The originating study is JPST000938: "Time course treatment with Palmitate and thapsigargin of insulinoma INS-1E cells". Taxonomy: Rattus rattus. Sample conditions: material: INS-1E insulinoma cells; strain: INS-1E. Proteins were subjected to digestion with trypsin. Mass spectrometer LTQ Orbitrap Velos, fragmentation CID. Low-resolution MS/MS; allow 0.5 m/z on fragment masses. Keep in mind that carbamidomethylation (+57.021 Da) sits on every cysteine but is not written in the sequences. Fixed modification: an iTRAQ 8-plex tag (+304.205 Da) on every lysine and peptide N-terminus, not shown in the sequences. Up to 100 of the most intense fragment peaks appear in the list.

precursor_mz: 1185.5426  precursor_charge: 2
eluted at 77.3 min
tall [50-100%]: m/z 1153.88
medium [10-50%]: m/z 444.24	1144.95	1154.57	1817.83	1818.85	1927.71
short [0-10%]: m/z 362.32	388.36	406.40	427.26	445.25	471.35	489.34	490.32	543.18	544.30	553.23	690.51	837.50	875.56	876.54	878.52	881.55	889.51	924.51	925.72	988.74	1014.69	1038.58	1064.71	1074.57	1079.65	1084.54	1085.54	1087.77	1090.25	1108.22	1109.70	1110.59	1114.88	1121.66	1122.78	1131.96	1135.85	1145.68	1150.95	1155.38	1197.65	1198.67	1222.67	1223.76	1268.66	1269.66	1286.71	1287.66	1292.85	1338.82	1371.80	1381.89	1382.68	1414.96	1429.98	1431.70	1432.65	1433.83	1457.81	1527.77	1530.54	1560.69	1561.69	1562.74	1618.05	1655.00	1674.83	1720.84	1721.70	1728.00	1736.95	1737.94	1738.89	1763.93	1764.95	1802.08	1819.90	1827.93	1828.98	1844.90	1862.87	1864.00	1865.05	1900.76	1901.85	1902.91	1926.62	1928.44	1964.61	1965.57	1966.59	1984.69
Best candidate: TM[Oxidation]PCEYALCSFFVPGDR (0.90)
Calculated monoisotopic mass: 2369.0797 Da
Share of listed intensity explained: 16%
Bonds covered: 9 of 16
Neutral mass: 2369.071 Da
Order not fixed by the main ion series: T1-M2, P3-E5, Y6-A7, P14-R17
Ions assigned: {"y4": 444.24, "y4 13C": 445.25, "y6": 690.51, "y7": 837.50, "y8": 924.51, "a7": 1145.68, "y10": 1197.65, "y10 13C": 1198.67, "b8": 1286.71, "y12": 1431.70, "y12 13C": 1432.65, "y15": 1817.83, "b12": 1827.93, "b12 13C": 1828.98}